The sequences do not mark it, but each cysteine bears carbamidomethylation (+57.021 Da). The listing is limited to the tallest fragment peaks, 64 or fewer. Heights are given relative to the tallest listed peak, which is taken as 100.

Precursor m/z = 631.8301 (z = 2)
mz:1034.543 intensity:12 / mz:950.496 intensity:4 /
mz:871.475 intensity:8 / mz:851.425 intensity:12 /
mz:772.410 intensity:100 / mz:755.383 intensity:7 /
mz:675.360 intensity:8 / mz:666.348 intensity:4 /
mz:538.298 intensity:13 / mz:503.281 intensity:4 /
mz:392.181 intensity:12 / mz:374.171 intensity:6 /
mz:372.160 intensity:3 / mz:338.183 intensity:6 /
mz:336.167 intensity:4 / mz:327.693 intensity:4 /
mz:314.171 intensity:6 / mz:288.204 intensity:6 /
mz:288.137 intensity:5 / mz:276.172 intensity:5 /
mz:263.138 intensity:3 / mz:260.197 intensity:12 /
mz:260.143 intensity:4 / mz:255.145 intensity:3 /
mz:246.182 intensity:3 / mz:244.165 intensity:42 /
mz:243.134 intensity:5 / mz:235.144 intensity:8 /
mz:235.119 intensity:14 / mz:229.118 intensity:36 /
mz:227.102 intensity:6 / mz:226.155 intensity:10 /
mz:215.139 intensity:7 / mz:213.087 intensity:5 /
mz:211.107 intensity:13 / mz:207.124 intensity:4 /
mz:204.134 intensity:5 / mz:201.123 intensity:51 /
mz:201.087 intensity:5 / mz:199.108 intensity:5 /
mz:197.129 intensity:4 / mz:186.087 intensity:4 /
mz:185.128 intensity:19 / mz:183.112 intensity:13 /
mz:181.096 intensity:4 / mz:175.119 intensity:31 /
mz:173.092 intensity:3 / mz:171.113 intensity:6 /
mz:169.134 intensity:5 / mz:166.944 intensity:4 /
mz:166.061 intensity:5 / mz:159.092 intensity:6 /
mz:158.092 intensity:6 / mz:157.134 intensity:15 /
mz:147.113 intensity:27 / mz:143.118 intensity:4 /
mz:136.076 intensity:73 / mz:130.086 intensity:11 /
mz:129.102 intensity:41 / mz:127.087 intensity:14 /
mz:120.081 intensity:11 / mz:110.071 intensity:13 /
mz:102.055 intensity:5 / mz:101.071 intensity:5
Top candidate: EVYVPHTVYR
Chance of being right: 0.99
Runners-up: none close
Theoretical neutral mass: 1261.6455 Da; Precursor mass error: +0.1 ppm; Cleavages seen: 7 of 9; From protein: Dedicator of cytokinesis protein 8 (DOCK8, Q8NF50); Residues: 551-560; Species: Homo sapiens; Neutral mass: 1261.646 Da
Marked peaks:
mz:1034.543 intensity:12 ion:y8 / mz:950.496 intensity:4 ion:unknown /
mz:871.475 intensity:8 ion:y7 / mz:851.425 intensity:12 ion:unknown /
mz:772.410 intensity:100 ion:y6 / mz:755.383 intensity:7 ion:y6-NH3 /
mz:675.360 intensity:8 ion:y5 / mz:666.348 intensity:4 ion:unknown /
mz:538.298 intensity:13 ion:y4 / mz:503.281 intensity:4 ion:unknown /
mz:392.181 intensity:12 ion:b3 / mz:374.171 intensity:6 ion:b3-H2O /
mz:372.160 intensity:3 ion:unknown / mz:338.183 intensity:6 ion:y2 /
mz:336.167 intensity:4 ion:int PHT / mz:327.693 intensity:4 ion:unknown /
mz:314.171 intensity:6 ion:unknown / mz:288.204 intensity:6 ion:unknown /
mz:288.137 intensity:5 ion:unknown / mz:276.172 intensity:5 ion:unknown /
mz:263.138 intensity:3 ion:int VY / mz:260.197 intensity:12 ion:unknown /
mz:260.143 intensity:4 ion:unknown / mz:255.145 intensity:3 ion:unknown /
mz:246.182 intensity:3 ion:unknown / mz:244.165 intensity:42 ion:unknown /
mz:243.134 intensity:5 ion:unknown / mz:235.144 intensity:8 ion:int VY-CO /
mz:235.119 intensity:14 ion:int PH / mz:229.118 intensity:36 ion:b2 /
mz:227.102 intensity:6 ion:unknown / mz:226.155 intensity:10 ion:unknown /
mz:215.139 intensity:7 ion:unknown / mz:213.087 intensity:5 ion:unknown /
mz:211.107 intensity:13 ion:b2-H2O / mz:207.124 intensity:4 ion:int PH-CO /
mz:204.134 intensity:5 ion:unknown / mz:201.123 intensity:51 ion:a2 /
mz:201.087 intensity:5 ion:unknown / mz:199.108 intensity:5 ion:unknown /
mz:197.129 intensity:4 ion:int VP / mz:186.087 intensity:4 ion:unknown /
mz:185.128 intensity:19 ion:unknown / mz:183.112 intensity:13 ion:unknown /
mz:181.096 intensity:4 ion:unknown / mz:175.119 intensity:31 ion:y1 /
mz:173.092 intensity:3 ion:unknown / mz:171.113 intensity:6 ion:unknown /
mz:169.134 intensity:5 ion:int VP-CO / mz:166.944 intensity:4 ion:unknown /
mz:166.061 intensity:5 ion:unknown / mz:159.092 intensity:6 ion:unknown /
mz:158.092 intensity:6 ion:y1-NH3 / mz:157.134 intensity:15 ion:unknown /
mz:147.113 intensity:27 ion:unknown / mz:143.118 intensity:4 ion:unknown /
mz:136.076 intensity:73 ion:Y immonium / mz:130.086 intensity:11 ion:unknown /
mz:129.102 intensity:41 ion:unknown / mz:127.087 intensity:14 ion:unknown /
mz:120.081 intensity:11 ion:unknown / mz:110.071 intensity:13 ion:H immonium /
mz:102.055 intensity:5 ion:a1 / mz:101.071 intensity:5 ion:unknown

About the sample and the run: The origin of the sample is Homo sapiens. The digest was prepared with trypsin. The spectra were recorded with HCD fragmentation.